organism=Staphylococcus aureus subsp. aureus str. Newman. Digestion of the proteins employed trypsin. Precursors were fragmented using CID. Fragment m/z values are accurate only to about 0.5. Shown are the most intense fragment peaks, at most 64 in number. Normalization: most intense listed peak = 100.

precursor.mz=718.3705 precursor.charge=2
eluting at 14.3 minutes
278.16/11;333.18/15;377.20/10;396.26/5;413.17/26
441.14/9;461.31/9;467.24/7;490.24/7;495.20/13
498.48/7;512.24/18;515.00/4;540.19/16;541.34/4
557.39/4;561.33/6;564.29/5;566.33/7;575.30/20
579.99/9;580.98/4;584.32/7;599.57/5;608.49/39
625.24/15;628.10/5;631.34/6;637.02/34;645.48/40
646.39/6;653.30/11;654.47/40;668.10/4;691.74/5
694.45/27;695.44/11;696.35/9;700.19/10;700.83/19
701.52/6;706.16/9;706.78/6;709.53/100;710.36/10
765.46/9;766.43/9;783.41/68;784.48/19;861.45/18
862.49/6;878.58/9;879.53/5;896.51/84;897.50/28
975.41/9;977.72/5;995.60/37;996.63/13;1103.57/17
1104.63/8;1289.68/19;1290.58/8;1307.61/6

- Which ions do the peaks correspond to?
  {"333.18": "y3", "461.31": "y4", "575.30": "y5", "783.41": "y7", "896.51": "y8", "995.60": "y9", "498.48": "y9^2+", "579.99": "y10^2+", "608.49": "y11^2+", "637.02": "y12^2+", "278.16": "b3", "441.14": "b4", "540.19": "b5", "653.30": "b6", "861.45": "b8", "975.41": "b9", "1103.57": "b10", "1289.68": "b12", "645.48": "b12^2+", "557.39": "y5-H2O", "694.45": "y6-H2O", "765.46": "y7-H2O", "878.58": "y8-H2O", "413.17": "a4", "512.24": "a5", "709.53": "precursor-H2O^2+", "541.34": "b5 isotope", "695.44": "y6-H2O isotope", "784.48": "y7 isotope", "862.49": "b8 isotope", "897.50": "y8 isotope", "996.63": "y9 isotope", "1104.63": "b10 isotope", "1290.58": "b12 isotope"}

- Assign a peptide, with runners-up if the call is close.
  YGGYVLAHNKGEK [99%]

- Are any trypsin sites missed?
  1 missed: after K10.

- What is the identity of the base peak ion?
  m/z 709.53 = precursor-H2O^2+; the whole peptide after loss of water.